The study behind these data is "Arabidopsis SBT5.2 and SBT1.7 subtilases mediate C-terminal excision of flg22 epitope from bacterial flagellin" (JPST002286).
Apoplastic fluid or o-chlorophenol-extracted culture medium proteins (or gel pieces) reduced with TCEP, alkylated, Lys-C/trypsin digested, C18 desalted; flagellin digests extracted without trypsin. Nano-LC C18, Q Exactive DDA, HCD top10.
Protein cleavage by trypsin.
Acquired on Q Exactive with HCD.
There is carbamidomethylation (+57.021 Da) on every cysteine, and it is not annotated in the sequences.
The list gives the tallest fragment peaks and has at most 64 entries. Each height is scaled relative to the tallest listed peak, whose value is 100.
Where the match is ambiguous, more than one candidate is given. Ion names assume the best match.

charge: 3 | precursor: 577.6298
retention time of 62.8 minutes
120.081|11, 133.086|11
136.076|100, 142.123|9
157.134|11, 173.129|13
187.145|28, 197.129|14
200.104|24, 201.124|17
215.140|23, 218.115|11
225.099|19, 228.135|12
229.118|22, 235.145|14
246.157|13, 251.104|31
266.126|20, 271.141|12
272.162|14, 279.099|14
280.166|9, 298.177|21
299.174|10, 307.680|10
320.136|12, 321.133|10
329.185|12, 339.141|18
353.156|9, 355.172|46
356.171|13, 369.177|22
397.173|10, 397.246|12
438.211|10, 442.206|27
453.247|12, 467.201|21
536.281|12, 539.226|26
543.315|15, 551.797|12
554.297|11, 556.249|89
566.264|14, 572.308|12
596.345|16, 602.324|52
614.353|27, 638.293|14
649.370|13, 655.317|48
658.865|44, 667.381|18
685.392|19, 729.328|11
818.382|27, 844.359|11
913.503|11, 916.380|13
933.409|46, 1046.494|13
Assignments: 218.115 = y2 | 355.172 = y3 | 442.206 = y4 | 556.249 = y5 | 655.317 = y6 | 818.382 = y7 | 933.409 = y8 | 1046.494 = y9 | 215.140 = b2 | 543.315 = b5 | 614.353 = b6 | 685.392 = b7 | 913.503 = b9 | 200.104 = y2-H2O | 539.226 = y5-NH3 | 638.293 = y6-NH3 | 916.380 = y8-NH3 | 197.129 = b2-H2O | 298.177 = b3-H2O | 397.246 = b4-H2O | 596.345 = b6-H2O | 667.381 = b7-H2O | 187.145 = a2 | 173.129 = internal TV-CO | 201.124 = internal TV | 225.099 = internal SH | 228.135 = internal VQ | 229.118 = internal ID | 251.104 = internal DY-CO | 266.126 = internal HQ | 271.141 = internal QAA | 279.099 = internal DY | 299.174 = internal VQA | 321.133 = internal NSH-H2O | 329.185 = internal TVQ | 339.141 = internal NSH | 353.156 = internal SHQ | 438.211 = internal VNSH | 467.201 = internal NSHQ | 136.076 = imm Y
Peptide call: ITTVQAAIDYVNSHQA
Reliability: near certain, 99%
Alternatives: none close
Molecular formula: C75H119N21O26 | Calculated monoisotopic mass: 1729.8635 Da | Precursor error: +2.3 ppm | Explained intensity: 72% | Bonds covered: 11 of 15 | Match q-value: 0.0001 | Source protein: Acyl carrier protein (acpP, P80923) | Location: 63-78 | Neutral mass: 1729.868 Da | Stretches of unproven order: I1-T2, T3-Q5, Q15-A16